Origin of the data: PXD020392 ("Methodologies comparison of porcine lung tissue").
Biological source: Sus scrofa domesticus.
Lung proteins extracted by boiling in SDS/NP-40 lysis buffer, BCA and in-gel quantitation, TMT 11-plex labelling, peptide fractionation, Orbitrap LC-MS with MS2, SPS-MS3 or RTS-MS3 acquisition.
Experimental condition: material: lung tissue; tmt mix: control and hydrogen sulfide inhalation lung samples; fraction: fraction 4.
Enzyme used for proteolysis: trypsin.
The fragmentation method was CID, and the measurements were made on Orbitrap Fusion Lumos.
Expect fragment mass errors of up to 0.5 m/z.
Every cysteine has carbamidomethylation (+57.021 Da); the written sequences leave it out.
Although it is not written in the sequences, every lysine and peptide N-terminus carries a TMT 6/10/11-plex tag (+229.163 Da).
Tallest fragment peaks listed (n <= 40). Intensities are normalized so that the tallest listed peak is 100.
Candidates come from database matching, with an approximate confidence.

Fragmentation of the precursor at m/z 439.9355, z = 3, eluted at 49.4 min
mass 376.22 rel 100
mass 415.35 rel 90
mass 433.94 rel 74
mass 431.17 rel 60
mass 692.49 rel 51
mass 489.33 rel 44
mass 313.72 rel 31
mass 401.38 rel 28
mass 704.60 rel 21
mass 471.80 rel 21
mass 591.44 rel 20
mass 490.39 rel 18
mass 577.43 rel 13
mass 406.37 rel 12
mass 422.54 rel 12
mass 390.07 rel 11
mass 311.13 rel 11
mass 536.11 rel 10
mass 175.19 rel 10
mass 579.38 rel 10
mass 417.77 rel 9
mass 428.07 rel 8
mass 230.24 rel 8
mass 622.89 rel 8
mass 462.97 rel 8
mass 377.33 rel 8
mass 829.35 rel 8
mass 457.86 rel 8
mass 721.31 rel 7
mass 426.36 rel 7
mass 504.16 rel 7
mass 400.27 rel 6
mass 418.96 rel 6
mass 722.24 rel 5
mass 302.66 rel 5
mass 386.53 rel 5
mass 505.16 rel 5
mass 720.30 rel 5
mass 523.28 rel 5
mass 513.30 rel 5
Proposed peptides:
1. SIFDHIK - likely
Measured neutral mass: 1316.785 Da
Peak labels: 313.72 (y3^2) | 376.22 (y1) | 377.33 (y1 isotope) | 406.37 (b5-H2O^2) | 415.35 (b5^2) | 433.94 (p-H2O^3) | 462.97 (b6-H2O^2) | 471.80 (b6^2) | 489.33 (y2) | 490.39 (y2 isotope) | 577.43 (b3) | 692.49 (b4) | 829.35 (b5)